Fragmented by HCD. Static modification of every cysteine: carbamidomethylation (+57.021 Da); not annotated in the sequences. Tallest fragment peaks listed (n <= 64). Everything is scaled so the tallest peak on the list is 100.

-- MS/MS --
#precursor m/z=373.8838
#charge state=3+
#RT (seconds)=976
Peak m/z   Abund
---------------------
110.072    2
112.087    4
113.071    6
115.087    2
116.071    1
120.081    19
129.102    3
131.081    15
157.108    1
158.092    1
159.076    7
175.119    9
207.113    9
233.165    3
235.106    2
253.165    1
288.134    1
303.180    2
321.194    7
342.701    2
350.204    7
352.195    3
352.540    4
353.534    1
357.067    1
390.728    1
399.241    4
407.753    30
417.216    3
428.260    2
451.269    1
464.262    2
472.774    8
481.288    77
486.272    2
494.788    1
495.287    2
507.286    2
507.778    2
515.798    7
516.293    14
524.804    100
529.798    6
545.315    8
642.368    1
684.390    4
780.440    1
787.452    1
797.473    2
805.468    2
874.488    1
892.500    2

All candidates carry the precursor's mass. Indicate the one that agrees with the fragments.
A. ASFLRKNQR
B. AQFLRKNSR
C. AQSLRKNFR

Candidate A: ASFLRKNQR.

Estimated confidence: 0.99
Peak assignments:
112.087: immonium R-NH3
120.081: immonium F
131.081: a2
157.108: y1-H2O
158.092: y1-NH3
159.076: b2
175.119: y1
207.113: int SF-CO
235.106: int SF
288.134: b3-H2O
303.180: y2
321.194: y7 3+
342.701: y5-NH3 2+
350.204: y8 3+
399.241: y6-NH3 2+
407.753: y6 2+
417.216: y3
464.262: b8-H2O 2+
472.774: y7-NH3 2+
481.288: y7 2+
515.798: y8-H2O 2+
516.293: y8-NH3 2+
524.804: y8 2+
545.315: y4
684.390: y5-NH3
797.473: y6-NH3